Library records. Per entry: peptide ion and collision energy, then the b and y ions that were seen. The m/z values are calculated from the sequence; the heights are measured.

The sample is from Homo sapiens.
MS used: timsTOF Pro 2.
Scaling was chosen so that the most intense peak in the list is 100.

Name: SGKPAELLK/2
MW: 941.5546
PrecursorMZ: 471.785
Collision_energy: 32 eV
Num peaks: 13
260.197 6 y2
273.156 6 b3
370.208 11 b4
373.281 12 y3
441.246 13 b5
502.324 8 y4
570.288 8 b6
573.361 8 y5
670.413 100 y6
683.372 18 b7
796.456 7 b8
798.508 7 y7
855.530 5 y8

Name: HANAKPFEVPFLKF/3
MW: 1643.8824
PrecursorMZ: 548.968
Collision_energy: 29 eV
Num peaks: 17
294.181 51 y2
323.146 24 b3
383.703 50 b7^2
394.183 83 b4
407.265 37 y3
448.225 100 b8^2
497.759 49 b9^2
546.285 35 b10^2
562.313 54 y9^2
619.819 81 b11^2
651.386 55 y5
676.362 27 b12^2
879.497 37 y7
994.510 17 b9
1026.566 8 y8
1123.619 7 y9
1238.632 22 b11

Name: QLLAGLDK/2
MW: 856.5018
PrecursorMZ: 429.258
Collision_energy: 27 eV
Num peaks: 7
242.150 76 b2
262.140 63 y2
432.245 62 y4
503.282 67 y5
616.366 100 y6
711.404 43 b7
729.451 42 y7

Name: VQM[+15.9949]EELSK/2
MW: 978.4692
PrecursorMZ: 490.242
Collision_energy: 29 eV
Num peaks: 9
228.134 100 b2
234.145 86 y2
347.229 31 y3
375.170 70 b3
476.271 50 y4
605.314 82 y5
752.349 71 y6
833.371 62 b7
880.408 86 y7